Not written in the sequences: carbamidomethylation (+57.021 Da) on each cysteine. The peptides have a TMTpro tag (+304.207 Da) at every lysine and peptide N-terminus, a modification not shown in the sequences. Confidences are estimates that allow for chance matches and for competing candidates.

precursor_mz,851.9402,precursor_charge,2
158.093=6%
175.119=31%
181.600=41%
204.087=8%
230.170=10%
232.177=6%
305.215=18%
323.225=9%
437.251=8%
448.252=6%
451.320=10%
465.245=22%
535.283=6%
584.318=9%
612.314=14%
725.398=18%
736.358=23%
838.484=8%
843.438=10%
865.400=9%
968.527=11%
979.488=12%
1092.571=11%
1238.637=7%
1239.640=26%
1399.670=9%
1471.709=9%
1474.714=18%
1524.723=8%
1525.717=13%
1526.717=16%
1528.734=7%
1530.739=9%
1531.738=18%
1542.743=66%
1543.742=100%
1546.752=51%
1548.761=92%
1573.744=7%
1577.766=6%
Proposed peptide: CFLLESNSSSVR
Probability: 99%
Close rivals: n/a
Modifications: only the fixed ones
Chemical formula: C66[13C]7H120N18[15N]2O24S
Calculated mass: 1701.8681 Da
Explained intensity: 24%
Taxon: Mus musculus
Measured neutral mass: 1701.866 Da
Order not shown by the fragments: S6-N7, S9-V11
Ion assignments: y1-NH3 (158.093) | y1 (175.119) | intact tag (305.215) | a1 (437.251) | y4 (448.252) | b1 (465.245) | y5 (535.283) | a2 (584.318) | b2 (612.314) | b3 (725.398) | y7 (736.358) | b4 (838.484) | y8 (865.400) | y11 (1238.637)

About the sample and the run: Sample from Mus musculus. Sample conditions: multiplex: pooled TMTpro-16plex channels of mixed experimental conditions. The protease used was trypsin. Acquisition details: instrument Orbitrap Eclipse, fragmentation HCD.